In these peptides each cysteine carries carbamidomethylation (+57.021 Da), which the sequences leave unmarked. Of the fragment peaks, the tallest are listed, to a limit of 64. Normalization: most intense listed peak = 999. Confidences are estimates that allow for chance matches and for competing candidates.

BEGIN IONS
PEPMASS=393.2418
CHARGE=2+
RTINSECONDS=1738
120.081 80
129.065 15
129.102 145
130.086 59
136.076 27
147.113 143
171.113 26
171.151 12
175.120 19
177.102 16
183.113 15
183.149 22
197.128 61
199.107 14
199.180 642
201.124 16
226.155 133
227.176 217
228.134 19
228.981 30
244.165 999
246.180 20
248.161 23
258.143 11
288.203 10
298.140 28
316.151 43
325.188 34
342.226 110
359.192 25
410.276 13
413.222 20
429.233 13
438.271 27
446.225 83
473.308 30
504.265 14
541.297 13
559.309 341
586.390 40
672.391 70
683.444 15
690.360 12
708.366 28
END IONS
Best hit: LIISDPK
Match confidence: 50%
Runners-up: IILSDPK - 50%
Peak labels, assuming the first: 244.17 is y2+, 199.18 is a2+, 559.31 is y5+, 227.18 is b2+, 129.10 is y1-H2O+, 147.11 is y1+, 226.16 is y2-H2O+, 446.23 is y4+, 672.39 is y6+, 130.09 is y1-NH3+, 316.15 is int ISD, 298.14 is int ISD-H2O, 359.19 is y3+, 201.12 is int IS, 183.11 is int IS-H2O, 429.23 is int IISD, 541.30 is y5-H2O+

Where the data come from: Recorded for this sample: organism: Metallosphaera javensis; material: whole cells; treatment: none (host monoculture). The digesting enzyme was trypsin. Instrument and fragmentation method: Orbitrap Exploris 480, HCD.